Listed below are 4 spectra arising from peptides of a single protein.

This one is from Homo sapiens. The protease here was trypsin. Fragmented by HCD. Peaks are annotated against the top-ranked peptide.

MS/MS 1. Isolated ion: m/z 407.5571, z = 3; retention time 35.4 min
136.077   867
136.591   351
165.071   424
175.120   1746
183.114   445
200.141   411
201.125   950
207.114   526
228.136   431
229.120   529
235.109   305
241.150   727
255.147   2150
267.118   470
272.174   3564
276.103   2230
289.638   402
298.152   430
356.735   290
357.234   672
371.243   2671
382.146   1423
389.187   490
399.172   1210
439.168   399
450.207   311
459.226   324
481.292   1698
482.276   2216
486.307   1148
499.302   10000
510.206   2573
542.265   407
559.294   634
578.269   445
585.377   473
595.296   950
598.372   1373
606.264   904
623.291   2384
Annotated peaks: 175.120 [y1] | 272.174 [y2] | 136.591 [y2 2+] | 371.243 [y3] | 499.302 [y4] | 598.372 [y5] | 235.109 [b2] | 382.146 [b3] | 510.206 [b4] | 623.291 [b5] | 255.147 [y2-NH3] | 481.292 [y4-H2O] | 482.276 [y4-NH3] | 559.294 [b5-CH4SO] | 606.264 [b5-NH3] | 207.114 [a2] | 595.296 [a5] | 200.141 [internal VQ-CO] | 228.136 [internal VQ] | 276.103 [internal M[+15.9949]Q] | 389.187 [internal M[+15.9949]QL] | 439.168 [internal YM[+15.9949]Q] | 136.077 [imm(Y)]
Best candidate: AYM[+15.9949]QLVQVPR
Conf.: secure, 99%

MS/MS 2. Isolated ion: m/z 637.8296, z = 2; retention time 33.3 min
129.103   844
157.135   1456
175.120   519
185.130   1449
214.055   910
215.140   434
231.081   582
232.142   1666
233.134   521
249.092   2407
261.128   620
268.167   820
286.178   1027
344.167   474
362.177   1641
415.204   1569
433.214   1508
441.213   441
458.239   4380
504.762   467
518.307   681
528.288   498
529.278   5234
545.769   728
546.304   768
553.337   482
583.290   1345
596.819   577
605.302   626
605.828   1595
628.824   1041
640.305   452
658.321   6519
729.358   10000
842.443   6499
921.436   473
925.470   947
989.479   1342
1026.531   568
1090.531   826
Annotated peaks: 175.120 [y1] | 232.142 [y2] | 458.239 [y4] | 529.278 [y5] | 658.321 [y6] | 729.358 [y7] | 842.443 [y8] | 989.479 [y9] | 1090.531 [y10] | 545.769 [y10 2+] | 185.130 [b2] | 286.178 [b3] | 433.214 [b4] | 546.304 [b5] | 441.213 [y4-NH3] | 640.305 [y6-H2O] | 1026.531 [y10-CH4SO] | 268.167 [b3-H2O] | 415.204 [b4-H2O] | 528.288 [b5-H2O] | 553.337 [b6-CH4SO] | 157.135 [a2] | 518.307 [a5] | 605.828 [precursor-CH4SO 2+] | 628.824 [precursor-H2O 2+] | 215.140 [internal LT] | 231.081 [internal TM[+15.9949]-H2O] | 233.134 [internal M[+15.9949]L-CO] | 249.092 [internal TM[+15.9949]] | 261.128 [internal M[+15.9949]L] | 344.167 [internal LTM[+15.9949]-H2O] | 362.177 [internal LTM[+15.9949]]
Best candidate: ALTM[+15.9949]LAEAPEGR
Conf.: secure, 99%

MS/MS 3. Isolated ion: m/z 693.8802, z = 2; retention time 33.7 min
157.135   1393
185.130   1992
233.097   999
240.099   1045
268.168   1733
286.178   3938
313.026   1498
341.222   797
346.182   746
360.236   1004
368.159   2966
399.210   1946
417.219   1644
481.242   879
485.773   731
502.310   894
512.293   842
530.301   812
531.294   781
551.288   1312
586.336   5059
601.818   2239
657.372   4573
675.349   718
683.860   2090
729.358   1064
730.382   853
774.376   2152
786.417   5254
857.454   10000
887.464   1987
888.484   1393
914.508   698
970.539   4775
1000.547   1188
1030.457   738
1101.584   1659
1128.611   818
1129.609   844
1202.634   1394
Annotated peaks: 360.236 [y3] | 586.336 [y5] | 657.372 [y6] | 786.417 [y7] | 857.454 [y8] | 970.539 [y9] | 485.773 [y9 2+] | 1101.584 [y10] | 551.288 [y10 2+] | 1202.634 [y11] | 601.818 [y11 2+] | 185.130 [b2] | 286.178 [b3] | 417.219 [b4] | 530.301 [b5] | 730.382 [b7] | 268.168 [b3-H2O] | 399.210 [b4-H2O] | 512.293 [b5-H2O] | 157.135 [a2] | 502.310 [a5] | 233.097 [internal TM] | 346.182 [internal LTM]
Best candidate: ALTMLAEAPEGRK
Conf.: secure, 99%

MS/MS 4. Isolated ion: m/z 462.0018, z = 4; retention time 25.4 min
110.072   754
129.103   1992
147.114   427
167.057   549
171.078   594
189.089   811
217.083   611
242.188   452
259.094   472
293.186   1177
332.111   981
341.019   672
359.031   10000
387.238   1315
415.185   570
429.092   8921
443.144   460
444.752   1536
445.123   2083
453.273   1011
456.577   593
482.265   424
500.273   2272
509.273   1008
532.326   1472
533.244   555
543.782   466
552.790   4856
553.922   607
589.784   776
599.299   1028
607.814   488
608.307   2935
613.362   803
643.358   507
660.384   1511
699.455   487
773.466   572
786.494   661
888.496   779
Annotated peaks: 147.114 [y1] | 532.326 [y4] | 660.384 [y5] | 773.466 [y6] | 387.238 [y6 2+] | 888.496 [y7] | 444.752 [y7 2+] | 509.273 [y8 2+] | 552.790 [y9 2+] | 242.188 [b2] | 500.273 [b4] | 613.362 [b5] | 129.103 [y1-H2O] | 643.358 [y5-NH3] | 543.782 [y9-H2O 2+] | 607.814 [y10-H2O 2+] | 608.307 [y10-NH3 2+] | 482.265 [b4-H2O] | 332.111 [internal SED]
Best candidate: LKEELQSEDLQTRQK
Conf.: secure, 99%

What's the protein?
Radial spoke head 14 homolog (RSPH14, Q9UHP6).

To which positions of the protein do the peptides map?
LKEELQSEDLQTRQK (31-45), AYMQLVQVPR (131-140), ALTMLAEAPEGR (295-306), ALTMLAEAPEGRK (295-307).

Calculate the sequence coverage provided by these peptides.
In residues: 38 of 348, or 11%.